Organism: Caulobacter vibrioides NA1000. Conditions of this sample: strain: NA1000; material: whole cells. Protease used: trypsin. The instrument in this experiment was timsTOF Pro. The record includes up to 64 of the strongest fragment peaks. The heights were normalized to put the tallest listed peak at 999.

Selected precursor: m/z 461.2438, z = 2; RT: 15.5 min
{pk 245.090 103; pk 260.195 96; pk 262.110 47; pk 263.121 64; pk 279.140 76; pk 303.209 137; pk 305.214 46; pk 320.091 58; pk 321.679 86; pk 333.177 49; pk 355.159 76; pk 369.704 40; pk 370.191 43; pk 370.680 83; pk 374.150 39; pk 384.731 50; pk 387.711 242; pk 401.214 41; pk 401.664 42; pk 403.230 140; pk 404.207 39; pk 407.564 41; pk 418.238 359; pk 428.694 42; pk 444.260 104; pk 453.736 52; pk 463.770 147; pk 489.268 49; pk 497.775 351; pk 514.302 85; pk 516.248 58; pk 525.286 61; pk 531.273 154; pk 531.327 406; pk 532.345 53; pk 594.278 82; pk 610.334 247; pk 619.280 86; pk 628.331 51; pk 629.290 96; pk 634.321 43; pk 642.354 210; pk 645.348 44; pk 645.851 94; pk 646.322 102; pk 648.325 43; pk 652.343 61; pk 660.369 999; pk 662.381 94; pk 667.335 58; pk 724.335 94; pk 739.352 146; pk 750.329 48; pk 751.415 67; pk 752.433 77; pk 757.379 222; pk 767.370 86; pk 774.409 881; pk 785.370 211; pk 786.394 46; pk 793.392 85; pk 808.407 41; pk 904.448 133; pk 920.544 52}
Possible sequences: {"FNELDRK": 0.99}
Elemental formula: C40H64N12O13
Theoretical neutral mass: 920.4716 Da
Error: +1.6 ppm
Explained intensity: 48%
Bonds covered: 5 of 6
Protein match: Urocanate hydratase (hutU, B8H2R9)
Species: Caulobacter vibrioides
Termini: one end was not made by the enzyme
Fragment annotation: 303.209 (y2 +RK), 418.238 (y3 +D), 531.327 (y4 +L), 660.369 (y5 +E), 774.409 (y6 +N), 387.711 (y6(2+)), 619.280 (b5), 401.214 (y3-NH3), 514.302 (y4-NH3), 642.354 (y5-H2O), 321.679 (y5-H2O(2+)), 757.379 (y6-NH3), 245.090 (b2-NH3)